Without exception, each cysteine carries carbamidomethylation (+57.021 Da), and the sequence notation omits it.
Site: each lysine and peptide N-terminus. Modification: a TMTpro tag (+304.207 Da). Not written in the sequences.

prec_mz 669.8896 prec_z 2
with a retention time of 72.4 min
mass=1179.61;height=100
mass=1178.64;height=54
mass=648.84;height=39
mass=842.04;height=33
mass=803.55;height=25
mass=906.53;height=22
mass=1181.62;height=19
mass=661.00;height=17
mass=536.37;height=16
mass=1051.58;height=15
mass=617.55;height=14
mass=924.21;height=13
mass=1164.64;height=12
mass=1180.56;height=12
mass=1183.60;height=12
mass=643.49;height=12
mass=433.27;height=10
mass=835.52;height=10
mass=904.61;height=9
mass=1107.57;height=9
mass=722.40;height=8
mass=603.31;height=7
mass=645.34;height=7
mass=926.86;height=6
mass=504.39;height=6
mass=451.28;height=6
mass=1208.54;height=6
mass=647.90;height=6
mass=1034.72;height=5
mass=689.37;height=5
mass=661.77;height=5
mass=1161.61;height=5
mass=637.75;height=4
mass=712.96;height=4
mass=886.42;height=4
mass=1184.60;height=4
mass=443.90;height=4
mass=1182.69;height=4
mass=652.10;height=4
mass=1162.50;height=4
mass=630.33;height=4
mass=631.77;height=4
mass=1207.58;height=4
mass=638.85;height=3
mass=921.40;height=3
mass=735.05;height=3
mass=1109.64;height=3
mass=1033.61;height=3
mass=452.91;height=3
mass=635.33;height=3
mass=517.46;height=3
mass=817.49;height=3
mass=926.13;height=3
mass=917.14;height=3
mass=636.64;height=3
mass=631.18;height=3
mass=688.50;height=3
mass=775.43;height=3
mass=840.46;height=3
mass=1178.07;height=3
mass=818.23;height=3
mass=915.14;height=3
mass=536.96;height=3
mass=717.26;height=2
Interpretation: QALGETFIR
Certainty: confident
Mods: only the fixed ones
Formula: C54[13C]7H100N14[15N]2O17
Monoisotopic mass: 1337.7628 Da
Intensity explained: 27%
Cleavages seen: 7 of 8
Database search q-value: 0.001
Source protein: Lengsin (Lgsn, Q8CIX8)
Position in protein: 528-536
Fragment assignments: 536.37 y4, 722.40 y6, 835.52 y7, 906.53 y8, 433.27 b1, 504.39 b2, 617.55 b3, 803.55 b5, 904.61 b6, 1051.58 b7, 1164.64 b8, 817.49 y7-H2O, 1033.61 b7-H2O, 661.00 parent-H2O^2+

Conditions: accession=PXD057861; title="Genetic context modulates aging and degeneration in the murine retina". This sample is of Mus musculus origin. The sample: material: retina; mixed conditions: nine mouse strains at 4, 12 and 18 months, both sexes, plus pooled carrier channel. The proteins underwent trypsin digestion. Acquired on Orbitrap Eclipse with CID. Expect fragment mass errors of up to 0.5 m/z.